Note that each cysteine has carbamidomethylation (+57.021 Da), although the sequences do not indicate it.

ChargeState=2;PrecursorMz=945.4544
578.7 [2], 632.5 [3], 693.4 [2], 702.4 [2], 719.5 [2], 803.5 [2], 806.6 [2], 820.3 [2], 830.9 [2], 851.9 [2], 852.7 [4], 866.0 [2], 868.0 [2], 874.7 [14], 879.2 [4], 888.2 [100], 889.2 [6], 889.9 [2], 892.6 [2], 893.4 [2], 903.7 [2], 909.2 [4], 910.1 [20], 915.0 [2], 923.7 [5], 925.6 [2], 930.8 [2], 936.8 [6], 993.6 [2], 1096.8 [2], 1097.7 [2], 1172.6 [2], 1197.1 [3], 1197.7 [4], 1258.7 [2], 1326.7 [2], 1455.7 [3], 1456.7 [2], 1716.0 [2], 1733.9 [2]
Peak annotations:
632.5: y5+
719.5: y6+
1197.7: y10+
1455.7: y12+
806.6: y13++
888.2: y14++
693.4: b5+
1258.7: b10+
803.5: y7-NH3+
879.2: y14-H2O++
1456.7: y12+ iso1
Match: DYREETYLTSPVFNR
Confidence: 99%
Precursor mass error: -0.7 ppm
Backbone bonds with an ion: 6 of 14

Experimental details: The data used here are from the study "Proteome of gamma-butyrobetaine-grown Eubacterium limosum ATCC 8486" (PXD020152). The material is from Eubacterium limosum. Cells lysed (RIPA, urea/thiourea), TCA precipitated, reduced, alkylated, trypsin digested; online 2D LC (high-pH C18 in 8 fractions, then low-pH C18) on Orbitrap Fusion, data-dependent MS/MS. Sample details: strain: ATCC 8486; genome: CP019962.1; material: cells; treatment: gamma-butyrobetaine as growth substrate; dose: 50 mM; medium: defined anaerobic low salt medium. Protein digestion was performed with trypsin. The instrument used was Orbitrap Fusion. Fragment tolerance: 0.5 m/z.